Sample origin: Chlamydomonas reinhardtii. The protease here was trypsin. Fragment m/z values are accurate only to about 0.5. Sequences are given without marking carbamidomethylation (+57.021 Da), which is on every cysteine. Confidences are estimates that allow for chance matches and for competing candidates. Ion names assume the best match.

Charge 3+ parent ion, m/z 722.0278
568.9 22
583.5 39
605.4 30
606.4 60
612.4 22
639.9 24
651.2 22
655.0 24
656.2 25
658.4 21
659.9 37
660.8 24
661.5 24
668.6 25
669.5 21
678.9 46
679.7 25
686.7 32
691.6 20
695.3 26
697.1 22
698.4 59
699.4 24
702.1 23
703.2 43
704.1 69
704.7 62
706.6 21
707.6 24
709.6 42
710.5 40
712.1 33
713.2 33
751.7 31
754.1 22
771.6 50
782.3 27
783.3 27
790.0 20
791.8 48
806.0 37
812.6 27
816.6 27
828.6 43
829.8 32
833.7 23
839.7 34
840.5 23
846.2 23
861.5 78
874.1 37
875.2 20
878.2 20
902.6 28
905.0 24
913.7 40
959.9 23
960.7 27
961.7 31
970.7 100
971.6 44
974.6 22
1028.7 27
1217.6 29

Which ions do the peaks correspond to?
658.4 (y6) | 771.6 (y7 +L) | 828.6 (y8 +G) | 1028.7 (y10 +SL) | 583.5 (y11 2+ +H) | 639.9 (y12 2+ +L) | 704.7 (y13 2+ +E) | 812.6 (y15 2+ +DT) | 878.2 (y16 2+ +M) | 913.7 (y17 2+ +A) | 970.7 (y18 2+ +N) | 656.2 (b6) | 568.9 (b10 2+) | 612.4 (b11 2+ +S) | 754.1 (b14 2+ +LGL) | 846.2 (b16 2+ +AL) | 902.6 (b17 2+ +L) | 959.9 (b18 2+ +D)

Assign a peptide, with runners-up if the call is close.
SHNAMDTELHSLGLALLDAR
Probability correct: 0.99
Other candidates: nothing close

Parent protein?
Sulfotransferase domain-containing protein (CHLRE_01g022600v5, A0A2K3E690), residues 595 to 614.

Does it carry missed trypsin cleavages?
The peptide contains none.